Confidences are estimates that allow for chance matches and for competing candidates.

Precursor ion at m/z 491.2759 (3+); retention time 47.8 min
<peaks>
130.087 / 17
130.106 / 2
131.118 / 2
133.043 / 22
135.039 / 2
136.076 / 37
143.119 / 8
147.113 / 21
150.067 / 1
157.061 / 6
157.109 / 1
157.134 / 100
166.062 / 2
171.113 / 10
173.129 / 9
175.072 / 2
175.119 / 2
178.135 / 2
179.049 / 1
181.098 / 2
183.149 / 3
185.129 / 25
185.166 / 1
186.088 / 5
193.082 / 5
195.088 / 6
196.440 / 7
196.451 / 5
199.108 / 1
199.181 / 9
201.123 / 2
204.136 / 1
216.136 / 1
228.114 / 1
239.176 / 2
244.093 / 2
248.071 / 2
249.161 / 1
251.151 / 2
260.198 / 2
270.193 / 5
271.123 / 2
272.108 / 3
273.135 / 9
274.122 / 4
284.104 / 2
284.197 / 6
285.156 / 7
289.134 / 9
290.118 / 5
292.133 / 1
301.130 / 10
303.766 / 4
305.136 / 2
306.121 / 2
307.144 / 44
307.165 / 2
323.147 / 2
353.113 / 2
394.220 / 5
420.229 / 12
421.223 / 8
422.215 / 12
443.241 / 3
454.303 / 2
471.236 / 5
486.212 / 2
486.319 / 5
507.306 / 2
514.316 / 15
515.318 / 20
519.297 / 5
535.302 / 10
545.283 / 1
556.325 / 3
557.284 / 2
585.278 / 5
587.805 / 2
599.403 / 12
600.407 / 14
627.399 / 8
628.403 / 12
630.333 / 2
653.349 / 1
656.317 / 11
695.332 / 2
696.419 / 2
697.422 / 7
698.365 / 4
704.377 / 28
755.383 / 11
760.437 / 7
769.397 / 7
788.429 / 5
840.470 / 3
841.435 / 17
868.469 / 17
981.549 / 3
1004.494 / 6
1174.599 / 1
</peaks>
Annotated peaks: 147.113 [y1 +K]; 307.144 [y2 +C(+57.02)]; 420.229 [y3 +L]; 519.297 [y4 +V]; 704.377 [y6 +GQ]; 841.435 [y7 +H]; 421.223 [y7++]; 1004.494 [y8 +Y]; 1174.599 [y10 +GL]; 587.805 [y10++]; 185.129 [b2 +AL]; 130.087 [y1-NH3]; 289.134 [y2-H2O]; 290.118 [y2-NH3]; 630.333 [y5-NH3]; 157.134 [a2]; 143.119 [int IG-CO]; 171.113 [int IG]; 186.088 [int GQ]; 195.088 [int HG]; 273.135 [int YH-CO]; 274.122 [int LC(+57.02)]; 284.197 [int LIG]; 285.156 [int GQV]; 301.130 [int YH]; 323.147 [int HGQ]; 422.215 [int HGQV]; 471.236 [int GLYH]; 486.212 [int YHGQ]; 133.043 [Imm-C(cam)]; 136.076 [Imm-Y]
Best match: ALIGLYHGQVLC(+57.02)K, 99%
Mods: carbamidomethylation on C12
Chemical formula: C67H110N18O17S
Theoretical neutral mass: 1470.8017 Da
Error: +2.8 ppm
Intensity explained: 60%
Cleavages seen: 9 of 12
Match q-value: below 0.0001
Neutral mass: 1470.806 Da

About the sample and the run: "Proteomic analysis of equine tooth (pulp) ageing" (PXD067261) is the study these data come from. Sample species: Equus caballus. Label-free proteomics of horse cheek tooth dental pulp to characterise protein changes with ageing and dental disease. Teeth came from mature adult, old healthy and diseased (apical infection) horses, with old healthy teeth as age-matched controls for disease. Conditions of this sample: material: dental pulp of cheek tooth; extract: guanidine hydrochloride extract. The peptides come from proteins digested with trypsin. The instrument was Q Exactive HF.